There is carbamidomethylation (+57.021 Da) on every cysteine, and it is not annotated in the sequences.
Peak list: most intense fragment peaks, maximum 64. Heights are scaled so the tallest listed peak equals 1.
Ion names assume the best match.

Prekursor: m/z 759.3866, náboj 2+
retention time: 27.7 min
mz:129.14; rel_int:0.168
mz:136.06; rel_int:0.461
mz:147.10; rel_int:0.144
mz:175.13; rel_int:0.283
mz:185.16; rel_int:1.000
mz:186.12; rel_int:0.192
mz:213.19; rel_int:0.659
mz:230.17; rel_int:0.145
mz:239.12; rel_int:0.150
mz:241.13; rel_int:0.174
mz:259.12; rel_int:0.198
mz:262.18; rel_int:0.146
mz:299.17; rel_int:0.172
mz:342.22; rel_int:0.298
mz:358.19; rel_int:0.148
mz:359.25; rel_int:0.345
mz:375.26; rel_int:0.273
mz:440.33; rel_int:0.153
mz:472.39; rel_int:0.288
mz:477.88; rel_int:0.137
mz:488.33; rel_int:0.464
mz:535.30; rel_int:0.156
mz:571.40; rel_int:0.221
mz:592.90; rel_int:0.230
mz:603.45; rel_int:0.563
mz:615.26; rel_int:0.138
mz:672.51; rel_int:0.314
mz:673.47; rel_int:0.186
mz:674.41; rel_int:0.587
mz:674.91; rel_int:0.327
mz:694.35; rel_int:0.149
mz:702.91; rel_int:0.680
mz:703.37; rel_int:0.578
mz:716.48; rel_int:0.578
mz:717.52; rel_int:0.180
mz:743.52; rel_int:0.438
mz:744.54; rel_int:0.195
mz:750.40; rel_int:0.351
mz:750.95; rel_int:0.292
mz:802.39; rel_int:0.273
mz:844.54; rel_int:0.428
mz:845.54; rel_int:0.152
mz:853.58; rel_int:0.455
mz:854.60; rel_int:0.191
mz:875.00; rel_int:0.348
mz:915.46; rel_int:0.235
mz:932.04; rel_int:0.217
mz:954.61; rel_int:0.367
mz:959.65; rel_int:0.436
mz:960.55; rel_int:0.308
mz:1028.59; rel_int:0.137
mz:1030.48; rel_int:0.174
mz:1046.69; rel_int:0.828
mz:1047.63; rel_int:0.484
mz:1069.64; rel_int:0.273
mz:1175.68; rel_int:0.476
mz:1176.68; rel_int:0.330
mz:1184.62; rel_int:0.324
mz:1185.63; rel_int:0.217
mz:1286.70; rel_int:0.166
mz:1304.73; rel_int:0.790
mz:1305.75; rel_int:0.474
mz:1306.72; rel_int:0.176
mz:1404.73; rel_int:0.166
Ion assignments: [(702.91, "y12++"), (674.41, "y11++"), (716.48, "y6"), (603.45, "y5"), (488.33, "y4"), (136.06, "Imm-Y"), (853.58, "y7"), (954.61, "y8"), (750.40, "precursor-H2O++"), (1184.62, "y10"), (672.51, "b12++"), (175.13, "y1"), (375.26, "y3"), (802.39, "b7"), (1069.64, "y9"), (915.46, "b8"), (592.90, "y10++"), (1185.63, "y10 isotope"), (854.60, "y7 isotope"), (717.52, "y6 isotope"), (1030.48, "b9"), (1404.73, "y12"), (535.30, "y9++"), (358.19, "y3-NH3"), (262.18, "y2"), (477.88, "y8++")]
What it could be:
* IGYDDTHIDILSR | secure
Modified residues: none
Formula: C66H104N18O23
Monoisotopic mass: 1516.7522 Da
Intensity explained: 40%
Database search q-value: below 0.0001
Species: Nitrosopumilus maritimus

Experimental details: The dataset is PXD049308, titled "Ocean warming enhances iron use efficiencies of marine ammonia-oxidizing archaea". Sample species: Nitrosopumilus maritimus SCM1. Conditions of this sample: strain: SCM1; material: whole cells; medium: trace metal clean medium with 1 mM ammonia. Protease: trypsin. For these measurements the instrument was Orbitrap Fusion. Expect fragment mass errors of up to 0.5 m/z.